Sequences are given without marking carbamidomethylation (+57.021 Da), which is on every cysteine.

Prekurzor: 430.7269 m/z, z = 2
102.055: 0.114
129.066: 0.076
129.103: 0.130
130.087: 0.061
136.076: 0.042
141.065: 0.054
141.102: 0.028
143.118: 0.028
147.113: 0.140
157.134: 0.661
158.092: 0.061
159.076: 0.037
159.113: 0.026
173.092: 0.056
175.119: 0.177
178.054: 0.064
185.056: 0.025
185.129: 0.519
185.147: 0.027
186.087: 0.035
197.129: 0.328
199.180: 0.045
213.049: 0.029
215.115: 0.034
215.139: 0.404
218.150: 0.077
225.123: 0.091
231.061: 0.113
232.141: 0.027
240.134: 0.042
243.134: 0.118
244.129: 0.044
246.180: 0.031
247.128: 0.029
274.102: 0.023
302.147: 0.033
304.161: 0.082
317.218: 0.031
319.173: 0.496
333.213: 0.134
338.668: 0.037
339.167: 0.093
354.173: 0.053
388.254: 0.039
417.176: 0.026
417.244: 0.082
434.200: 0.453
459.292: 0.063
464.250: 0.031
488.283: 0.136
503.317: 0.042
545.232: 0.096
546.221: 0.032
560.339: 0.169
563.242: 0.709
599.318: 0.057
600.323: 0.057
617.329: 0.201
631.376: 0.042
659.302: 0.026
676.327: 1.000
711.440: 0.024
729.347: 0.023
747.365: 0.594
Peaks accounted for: 175.119 [y(1) +R], 232.141 [y(2) +G], 319.173 [y(3) +S], 434.200 [y(4) +D], 563.242 [y(5) +E], 676.327 [y(6) +L], 338.668 [y(6) 2+], 747.365 [y(7) +A], 185.129 [b(2) +LA], 158.092 [y(1)-NH3], 215.115 [y(2)-NH3], 302.147 [y(3)-NH3], 417.176 [y(4)-NH3], 545.232 [y(5)-H2O], 546.221 [y(5)-NH3], 659.302 [y(6)-NH3], 729.347 [y(7)-H2O], 157.134 [a(2)], 215.139 [int. LE-CO], 225.123 [int. LE-H2O], 243.134 [int. LE], 102.055 [E immonium]
Possible sequences: {"LALEDSGR": "confident, 99%"}
Monoisotopic mass: 859.4399 Da
Intensity explained: 66%
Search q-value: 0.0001
Measured neutral mass: 859.439 Da
Order taken from the database: none

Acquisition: Digested with trypsin. The instrument in this experiment was Q Exactive; ions were fragmented by HCD.